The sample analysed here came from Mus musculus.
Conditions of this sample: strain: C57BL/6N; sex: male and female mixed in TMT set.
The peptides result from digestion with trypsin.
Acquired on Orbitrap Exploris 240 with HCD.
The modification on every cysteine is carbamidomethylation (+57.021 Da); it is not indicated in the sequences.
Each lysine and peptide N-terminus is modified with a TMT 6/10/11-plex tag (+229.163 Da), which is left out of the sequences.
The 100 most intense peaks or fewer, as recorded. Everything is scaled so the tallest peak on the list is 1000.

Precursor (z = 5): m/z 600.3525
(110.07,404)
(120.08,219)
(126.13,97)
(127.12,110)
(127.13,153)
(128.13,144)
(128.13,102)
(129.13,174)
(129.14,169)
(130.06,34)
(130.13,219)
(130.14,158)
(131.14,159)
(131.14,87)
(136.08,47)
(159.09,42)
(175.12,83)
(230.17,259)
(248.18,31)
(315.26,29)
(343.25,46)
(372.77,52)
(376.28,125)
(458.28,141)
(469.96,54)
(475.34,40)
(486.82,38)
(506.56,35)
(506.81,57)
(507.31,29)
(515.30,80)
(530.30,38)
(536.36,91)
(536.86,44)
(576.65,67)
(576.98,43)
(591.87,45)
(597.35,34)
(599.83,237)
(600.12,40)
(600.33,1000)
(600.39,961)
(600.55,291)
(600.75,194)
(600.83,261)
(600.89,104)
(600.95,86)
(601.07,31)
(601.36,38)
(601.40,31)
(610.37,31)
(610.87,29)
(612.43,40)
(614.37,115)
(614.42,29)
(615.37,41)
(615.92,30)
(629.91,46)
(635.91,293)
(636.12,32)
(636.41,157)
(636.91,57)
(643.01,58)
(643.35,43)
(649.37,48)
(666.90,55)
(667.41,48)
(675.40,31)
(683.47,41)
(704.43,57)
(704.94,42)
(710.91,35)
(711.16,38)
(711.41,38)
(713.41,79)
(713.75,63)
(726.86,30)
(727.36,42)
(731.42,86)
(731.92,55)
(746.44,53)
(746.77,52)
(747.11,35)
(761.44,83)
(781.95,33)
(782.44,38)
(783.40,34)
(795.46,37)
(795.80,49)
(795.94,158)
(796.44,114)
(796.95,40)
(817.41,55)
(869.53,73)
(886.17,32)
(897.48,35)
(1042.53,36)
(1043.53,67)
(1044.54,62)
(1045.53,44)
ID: IN(deam)GVFVDKEEHAQVVELVRK
Assignment confidence: 0.99
Cleavages seen: 14 of 19
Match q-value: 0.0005
Peak assignments: 110.07: imm(H); 120.08: imm(F); 126.13: tag reporter; 127.12: tag reporter; 127.13: tag reporter; 128.13: tag reporter; 128.13: tag reporter; 129.13: tag reporter; 129.14: tag reporter; 130.13: tag reporter; 130.14: tag reporter; 131.14: tag reporter; 131.14: tag reporter; 230.17: whole tag; 315.26: a1; 343.25: b1; 372.77: y4^2+; 376.28: y1; 458.28: b2; 469.96: y10^3+; 486.82: y6^2+; 515.30: b3; 536.36: y7^2+; 536.86: y7^2+ iso1; 576.65: b11^3+; 576.98: b11^3+ iso1; 591.87: y8-NH3^2+; 597.35: b4-NH3; 614.37: b4; 614.42: y3-NH3; 615.37: b4 iso1; 635.91: y9^2+; 636.41: y9^2+ iso1; 636.91: y9^2+ iso2; 643.01: b13^3+; 643.35: b13^3+ iso1; 666.90: b8^2+; 667.41: b8^2+ iso1; 704.43: y10^2+; 704.94: y10^2+ iso1; 713.41: y14^3+; 713.75: y14^3+ iso1; 731.42: b9^2+; 731.92: b9^2+ iso1; 746.44: y15^3+; 746.77: y15^3+ iso1; 747.11: y15^3+ iso2; 761.44: b5; 795.46: y16^3+; 795.80: y16^3+ iso1; 795.94: b10^2+; 796.44: b10^2+ iso1; 796.95: b10^2+ iso2